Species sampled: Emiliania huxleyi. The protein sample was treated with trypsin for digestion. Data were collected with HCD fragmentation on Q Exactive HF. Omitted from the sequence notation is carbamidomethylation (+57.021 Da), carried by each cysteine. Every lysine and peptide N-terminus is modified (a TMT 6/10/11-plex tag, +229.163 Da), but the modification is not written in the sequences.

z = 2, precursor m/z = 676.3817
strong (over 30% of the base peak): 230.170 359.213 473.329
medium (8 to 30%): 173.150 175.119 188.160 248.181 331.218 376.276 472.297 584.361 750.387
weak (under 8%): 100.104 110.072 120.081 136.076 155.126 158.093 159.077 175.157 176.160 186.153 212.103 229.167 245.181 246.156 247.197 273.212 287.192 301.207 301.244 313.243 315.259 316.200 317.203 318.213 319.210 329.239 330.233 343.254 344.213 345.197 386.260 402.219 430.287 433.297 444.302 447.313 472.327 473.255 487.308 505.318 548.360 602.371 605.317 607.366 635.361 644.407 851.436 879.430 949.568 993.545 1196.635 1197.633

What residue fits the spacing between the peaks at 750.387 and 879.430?
For a gap of 129.043, the match is glutamate (E), with residue mass 129.043.

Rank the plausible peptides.
EIYDEPK
Certainty: 0.99
Competing matches: none in contention

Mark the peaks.
whole tag (230.170), y_2 (473.329), b_1 (359.213), y_1 (376.276), b_4 (750.387), a_1 (331.218), b_2 (472.297), y_3-H2O (584.361), a_2 (444.302), y_3 (602.371), b_5 (879.430), b_3 (635.361), immonium Y (136.076), y_6 (993.545), a_3 (607.366), a_5 (851.436)

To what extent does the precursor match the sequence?
Compared with the calculated m/z (676.3791), the error amounts to +3.8 ppm.

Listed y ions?
y1, y2, y3 and y6.